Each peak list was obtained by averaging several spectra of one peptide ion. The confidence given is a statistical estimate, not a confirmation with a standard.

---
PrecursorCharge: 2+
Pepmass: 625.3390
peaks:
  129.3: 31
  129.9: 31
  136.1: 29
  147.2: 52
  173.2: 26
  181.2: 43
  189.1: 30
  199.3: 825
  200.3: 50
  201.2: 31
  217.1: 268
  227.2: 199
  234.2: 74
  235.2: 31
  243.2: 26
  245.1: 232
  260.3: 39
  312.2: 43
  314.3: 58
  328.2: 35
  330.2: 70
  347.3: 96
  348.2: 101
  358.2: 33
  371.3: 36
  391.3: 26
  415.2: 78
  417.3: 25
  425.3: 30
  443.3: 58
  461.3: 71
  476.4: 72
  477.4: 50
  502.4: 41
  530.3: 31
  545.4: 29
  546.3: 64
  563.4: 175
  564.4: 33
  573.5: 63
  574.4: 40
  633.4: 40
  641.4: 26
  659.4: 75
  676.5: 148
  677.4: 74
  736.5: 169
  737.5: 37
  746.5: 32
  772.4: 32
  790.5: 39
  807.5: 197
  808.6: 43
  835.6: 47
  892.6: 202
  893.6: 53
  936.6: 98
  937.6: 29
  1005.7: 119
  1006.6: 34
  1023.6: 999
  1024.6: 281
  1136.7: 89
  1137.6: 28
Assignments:
- y1 +K, 147.2
- y2 +S, 234.2
- y3 +L, 347.3
- y4 +E, 476.4
- y5 +S, 563.4
- y6 +L, 676.5
- y7 +M, 807.5
- y8 +E, 936.6
- y9 +S, 1023.6
- y10 +I, 1136.7
- b2 +II, 227.2
- b3 +S, 314.3
- b4 +E, 443.3
- b5 +M, 574.4
- y2-17, 217.1
- y5-18, 545.4
- y7-17, 790.5
- y9-18, 1005.7
- b4-18, 425.3
- a2, 199.3
- a7, 746.5
- y5 isotope, 564.4
- y6 isotope, 677.4
- y7 isotope, 808.6
- y8 isotope, 937.6
- y9 isotope, 1024.6
- y10 isotope, 1137.6
Suggested sequence: IISEMLSELSK
Chance of being right: 99%
Modified residues: none | Molecular formula: C54H96N12O19S | Share of listed intensity explained: 67% | Cleavages seen: 10 of 10

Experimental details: Species of origin: Zea mays. Fragmentation was done with HCD. Fragment tolerance: 0.5 m/z.